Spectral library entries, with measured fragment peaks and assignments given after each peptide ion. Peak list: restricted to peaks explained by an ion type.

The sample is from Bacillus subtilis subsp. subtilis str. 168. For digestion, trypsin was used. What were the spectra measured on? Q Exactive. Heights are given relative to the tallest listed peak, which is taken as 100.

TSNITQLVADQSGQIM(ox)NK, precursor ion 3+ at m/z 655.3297
• 101.071	82 "imm Q"
• 129.102	96 "y1-H2O"
• 130.086	22 "y1-NH3"
• 147.113	45 "y1"
• 161.092	30 "a2"
• 261.155	32 "y2"
• 303.129	59 "b3"
• 408.191	80 "y3"
• 416.212	58 "b4"
• 521.272	49 "y4"
• 645.320	46 "b6"
• 706.353	50 "y6"
• 758.412	29 "b7"
• 793.389	100 "y7"
• 904.421	32 "y8-NH3"
How sure: 0.99

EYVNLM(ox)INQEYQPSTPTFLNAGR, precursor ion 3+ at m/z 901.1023
• 101.071	9 "imm Q"
• 102.055	5 "a1"
• 120.081	6 "imm F"
• 136.076	63 "imm Y"
• 167.081	7 "internal-PS-H2O"
• 175.120	5 "y1"
• 181.097	6 "internal-TP-H2O"
• 185.092	7 "internal-PS"
• 199.106	5 "internal-TP"
• 228.135	5 "internal-NL"
• 232.142	4 "y2"
• 243.109	6 "internal-NQ"
• 265.119	14 "a2"
• 268.130	14 "internal-PST-H2O"
• 275.104	5 "b2-H2O"
• 286.139	7 "internal-PST"
• 292.129	11 "internal-YQ"
• 293.111	15 "b2"
• 372.152	6 "internal-NQE"
• 375.170	3 "internal-NLM(ox)"
• 417.219	6 "y4"
• 438.241	4 "y8++"
• 479.750	4 "y9-H2O++"
• 530.311	3 "y5"
• 601.291	5 "b5-H2O"
• 635.828	4 "y12-H2O++"
• 677.371	5 "y6"
• 748.339	5 "b6-H2O"
• 766.350	4 "b6"
• 778.421	3 "y7"
• 875.475	52 "y8"
• 976.511	6 "y9"
• 1063.549	5 "y10"
• 1142.588	7 "y11-H2O"
• 1160.608	100 "y11"
• 1250.565	3 "b10"
• 1288.655	3 "y12"
How sure: 0.99